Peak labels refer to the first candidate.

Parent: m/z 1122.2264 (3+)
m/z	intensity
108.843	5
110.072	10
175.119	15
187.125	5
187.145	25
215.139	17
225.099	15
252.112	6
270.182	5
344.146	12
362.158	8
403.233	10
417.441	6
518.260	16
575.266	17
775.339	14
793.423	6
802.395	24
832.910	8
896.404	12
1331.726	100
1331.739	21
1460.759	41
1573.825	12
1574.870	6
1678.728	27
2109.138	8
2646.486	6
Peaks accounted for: [(175.119, "y1"), (403.233, "y3"), (518.260, "y4"), (793.423, "y6"), (1331.726, "y11"), (1460.759, "y12"), (225.099, "b2"), (362.158, "b3"), (575.266, "b5"), (802.395, "b8"), (775.339, "b14++"), (1678.728, "b15"), (896.404, "b16++"), (344.146, "b3-H2O"), (187.145, "TL-CO internal"), (215.139, "TL internal"), (110.072, "immonium H")]
Ranked matches:
1) SHHNVGGLPEDMQFELIEPLNTLFKDEVR: 90%
Modified residues: none
Molecular formula: C149H230N40O47S
Monoisotopic mass: 3363.6558 Da
Precursor error: +0.5 ppm
Matched intensity: 81%
Cleavages seen: 13 of 28
Neutral mass: 3363.657 Da

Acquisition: In terms of species, the sample is from Bacillus subtilis subsp. subtilis str. 168. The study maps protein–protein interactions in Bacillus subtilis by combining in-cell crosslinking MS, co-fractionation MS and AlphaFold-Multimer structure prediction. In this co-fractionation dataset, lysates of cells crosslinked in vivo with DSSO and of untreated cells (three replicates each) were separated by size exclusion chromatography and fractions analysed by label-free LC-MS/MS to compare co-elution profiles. The sample: strain: 168. Enzymatic digestion was performed using trypsin. The experiment used Q Exactive as its mass spectrometer.